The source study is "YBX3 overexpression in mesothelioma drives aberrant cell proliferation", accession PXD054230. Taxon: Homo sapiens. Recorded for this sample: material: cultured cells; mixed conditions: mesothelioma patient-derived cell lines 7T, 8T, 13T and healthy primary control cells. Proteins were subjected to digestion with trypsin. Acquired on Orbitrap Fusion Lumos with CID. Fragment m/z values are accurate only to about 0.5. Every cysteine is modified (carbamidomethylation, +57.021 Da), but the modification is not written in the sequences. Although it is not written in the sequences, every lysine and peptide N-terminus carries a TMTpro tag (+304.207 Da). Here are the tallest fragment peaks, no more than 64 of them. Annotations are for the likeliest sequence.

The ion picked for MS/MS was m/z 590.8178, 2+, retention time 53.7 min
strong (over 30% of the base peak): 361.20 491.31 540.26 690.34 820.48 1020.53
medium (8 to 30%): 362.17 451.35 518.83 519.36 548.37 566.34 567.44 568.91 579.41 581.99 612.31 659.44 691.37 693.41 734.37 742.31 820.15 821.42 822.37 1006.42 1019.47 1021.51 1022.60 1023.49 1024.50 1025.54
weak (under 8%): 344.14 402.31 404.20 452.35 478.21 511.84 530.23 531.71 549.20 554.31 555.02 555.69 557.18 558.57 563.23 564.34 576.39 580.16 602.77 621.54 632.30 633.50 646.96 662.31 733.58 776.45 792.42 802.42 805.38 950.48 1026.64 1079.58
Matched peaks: 361.20 is y2 +WR | 690.34 is y5 +VTE | 805.38 is y6 +D | 491.31 is b2 +AD | 820.48 is b5 +VTE | 1006.42 is b6 +W | 344.14 is y2-NH3 | 802.42 is b5-H2O | 792.42 is a5 | 581.99 is precursor-H2O^2 | 362.17 is y2 M+1 | 821.42 is b5 M+1
Peptide matches:
#1 ADVTEWR, fairly confident
Chemical formula: C46[13C]7H82N12[15N]2O16
Mass error: +0.1 ppm
Share of listed intensity explained: 41%
Bond coverage: 4 of 6
Protein match: Melanotransferrin (MELTF, P08582)
Neutral mass: 1179.621 Da